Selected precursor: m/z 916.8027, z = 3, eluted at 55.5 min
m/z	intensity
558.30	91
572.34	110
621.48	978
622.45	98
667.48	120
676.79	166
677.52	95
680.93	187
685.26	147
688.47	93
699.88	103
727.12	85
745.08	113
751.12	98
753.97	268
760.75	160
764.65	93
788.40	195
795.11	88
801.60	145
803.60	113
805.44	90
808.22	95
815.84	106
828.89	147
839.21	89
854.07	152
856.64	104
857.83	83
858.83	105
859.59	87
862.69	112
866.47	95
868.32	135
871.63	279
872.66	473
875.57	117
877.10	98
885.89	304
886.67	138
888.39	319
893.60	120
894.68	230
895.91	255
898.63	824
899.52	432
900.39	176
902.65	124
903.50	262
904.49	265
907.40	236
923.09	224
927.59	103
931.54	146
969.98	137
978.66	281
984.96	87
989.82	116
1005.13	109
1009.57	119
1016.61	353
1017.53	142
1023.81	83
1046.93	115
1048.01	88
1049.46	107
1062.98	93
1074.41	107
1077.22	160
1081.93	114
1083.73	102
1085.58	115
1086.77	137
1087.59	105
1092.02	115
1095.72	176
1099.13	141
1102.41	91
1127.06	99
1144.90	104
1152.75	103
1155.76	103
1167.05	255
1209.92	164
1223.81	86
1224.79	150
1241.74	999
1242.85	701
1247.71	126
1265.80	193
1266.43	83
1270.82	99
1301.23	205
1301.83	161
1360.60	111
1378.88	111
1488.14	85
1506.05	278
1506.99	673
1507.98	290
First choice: WLYLSEN[Deamidated]ALSSLQPGALDDVENLAK picked at isotope +1 [good, 90%]
Formula: C123H191N29O42
Explained intensity: 38%
Neutral mass: 2747.386 Da (M+1 peak)
Stretches of unproven order: W1-L2, Y3-L4, S5-N7, L9-L12, P14-A16, D19-A24
Annotation: 1241.74 y12, 621.48 y12^2, 1242.85 y12 iso1, 1506.99 b13, 1016.61 y9, 885.89 y17^2, 1507.98 b13 iso1, 978.66 y19^2 or b8, 753.97 b13^2, 903.50 y8, 907.40 b7, 923.09 b17^2, 1301.23 b24^2, 788.40 y7, 1265.80 b11 or b23^2, 1224.79 y23^2, 1017.53 y9 iso1, 1086.77 y21^2, 1247.71 b11-H2O, 1378.88 b12, 866.47 b16^2

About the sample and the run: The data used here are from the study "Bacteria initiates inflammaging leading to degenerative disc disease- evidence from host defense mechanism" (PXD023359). Taxonomy: Homo sapiens. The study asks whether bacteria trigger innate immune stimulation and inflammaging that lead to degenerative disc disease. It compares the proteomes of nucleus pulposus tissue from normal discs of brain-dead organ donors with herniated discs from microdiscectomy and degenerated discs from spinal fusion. Recorded for this sample: clinical group: normal disc. Proteins were digested with trypsin. Fragmentation: CID; instrument: LTQ Orbitrap Velos. MS2 resolution: low (0.5 m/z tolerance).